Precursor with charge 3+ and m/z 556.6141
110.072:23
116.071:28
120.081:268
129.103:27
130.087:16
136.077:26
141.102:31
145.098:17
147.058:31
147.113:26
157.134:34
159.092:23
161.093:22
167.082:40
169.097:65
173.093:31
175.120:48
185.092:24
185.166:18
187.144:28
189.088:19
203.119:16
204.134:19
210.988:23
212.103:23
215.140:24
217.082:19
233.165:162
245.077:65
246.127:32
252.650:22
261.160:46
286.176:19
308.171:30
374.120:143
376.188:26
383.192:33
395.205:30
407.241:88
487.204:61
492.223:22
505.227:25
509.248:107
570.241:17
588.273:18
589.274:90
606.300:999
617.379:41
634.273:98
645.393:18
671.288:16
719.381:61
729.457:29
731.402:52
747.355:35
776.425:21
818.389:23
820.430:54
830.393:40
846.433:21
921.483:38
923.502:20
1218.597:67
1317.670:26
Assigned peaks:
- y1 +R, 175.12
- y3 +GY, 395.21
- y4 +N, 509.25
- y5 +P, 606.30
- y6 +L, 719.38
- y7 +T, 820.43
- y8 +T, 921.48
- b2 +FI, 261.16
- b3 +D, 376.19
- b4 +E, 505.23
- b5 +E, 634.27
- b6 +I, 747.36
- y4-NH3, 492.22
- y5-NH3, 589.27
- b7-H2O, 830.39
- a2, 233.17
- internal IT-CO, 187.14
- internal PN, 212.10
- internal IT, 215.14
- internal DE-CO, 217.08
- internal DE, 245.08
- internal DEE, 374.12
- internal IDEE, 487.20
- immonium F, 120.08
- immonium Y, 136.08
Putative peptide: FIDEEITTLPNGYR
Reliability: 99%
Formula: C75H114N18O25; Theoretical neutral mass: 1666.8203 Da; Intensity explained: 69%; Bonds covered: 11 of 13; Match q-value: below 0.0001; Source protein: Uncharacterized protein YwbC (ywbC, P39586); Location: 96-109; Taxon: Bacillus subtilis; Measured neutral mass: 1666.820 Da; Order taken from the database: F1-I2, G12-Y13

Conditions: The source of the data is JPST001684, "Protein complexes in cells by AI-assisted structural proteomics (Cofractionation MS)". The sample comes from Bacillus subtilis subsp. subtilis str. 168. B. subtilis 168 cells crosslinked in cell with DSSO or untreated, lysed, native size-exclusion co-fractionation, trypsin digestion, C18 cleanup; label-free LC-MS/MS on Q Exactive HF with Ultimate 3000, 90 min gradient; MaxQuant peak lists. Recorded for this sample: strain: 168. enzyme=trypsin.